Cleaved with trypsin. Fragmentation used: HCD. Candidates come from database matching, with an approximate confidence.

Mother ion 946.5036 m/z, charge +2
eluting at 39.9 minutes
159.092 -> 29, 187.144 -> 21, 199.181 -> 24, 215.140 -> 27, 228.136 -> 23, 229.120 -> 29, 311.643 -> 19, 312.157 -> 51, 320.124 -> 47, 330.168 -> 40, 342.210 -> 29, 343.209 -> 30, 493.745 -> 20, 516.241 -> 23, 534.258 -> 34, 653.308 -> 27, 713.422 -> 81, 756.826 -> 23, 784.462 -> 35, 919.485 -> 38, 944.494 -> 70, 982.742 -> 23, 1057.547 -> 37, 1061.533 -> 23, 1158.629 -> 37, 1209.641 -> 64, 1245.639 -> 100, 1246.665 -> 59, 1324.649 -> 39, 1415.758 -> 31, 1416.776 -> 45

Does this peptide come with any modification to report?
Yes, the peptide bears carbamidomethylation on C10.

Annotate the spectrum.
* 713.422 = y6
* 784.462 = y7
* 944.494 = y8
* 1158.629 = y10
* 1245.639 = y11
* 1415.758 = y13
* 215.140 = b2
* 330.168 = b3
* 534.258 = b5
* 312.157 = b3-H2O
* 516.241 = b5-H2O
* 187.144 = a2
* 320.124 = int(DFG)

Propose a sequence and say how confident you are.
- LTDFGLSTLC[+57.0215]APNELLK - 0.90